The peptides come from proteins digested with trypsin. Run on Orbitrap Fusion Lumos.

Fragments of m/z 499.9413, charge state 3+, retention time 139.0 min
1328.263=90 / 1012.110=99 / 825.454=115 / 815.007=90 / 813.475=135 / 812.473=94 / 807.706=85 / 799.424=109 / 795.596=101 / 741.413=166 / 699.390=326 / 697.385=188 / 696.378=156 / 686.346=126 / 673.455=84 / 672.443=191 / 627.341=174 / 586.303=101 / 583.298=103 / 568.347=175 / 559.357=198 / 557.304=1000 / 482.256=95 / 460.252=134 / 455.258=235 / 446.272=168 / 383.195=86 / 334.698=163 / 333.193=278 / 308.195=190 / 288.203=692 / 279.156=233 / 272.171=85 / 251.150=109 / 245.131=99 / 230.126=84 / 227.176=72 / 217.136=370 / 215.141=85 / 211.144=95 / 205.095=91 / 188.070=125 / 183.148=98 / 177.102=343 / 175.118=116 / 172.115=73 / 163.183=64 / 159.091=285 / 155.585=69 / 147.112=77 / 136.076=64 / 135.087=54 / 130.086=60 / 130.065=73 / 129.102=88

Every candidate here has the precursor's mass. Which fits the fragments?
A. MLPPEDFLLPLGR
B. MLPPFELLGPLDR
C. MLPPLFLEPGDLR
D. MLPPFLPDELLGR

Candidate C: MLPPLFLEPGDLR.

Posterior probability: 99%
Ions assigned: 175.12: y1, 217.14: a2, 245.13: b2, 279.16: y5 2+, 288.20: y2, 308.20: internal-LPP, 383.20: internal-PGDL, 460.25: y4, 557.30: y5, 568.35: internal-PPLFL, 627.34: y11 2+, 686.35: y6, 699.39: b6, 799.42: y7, 812.47: b7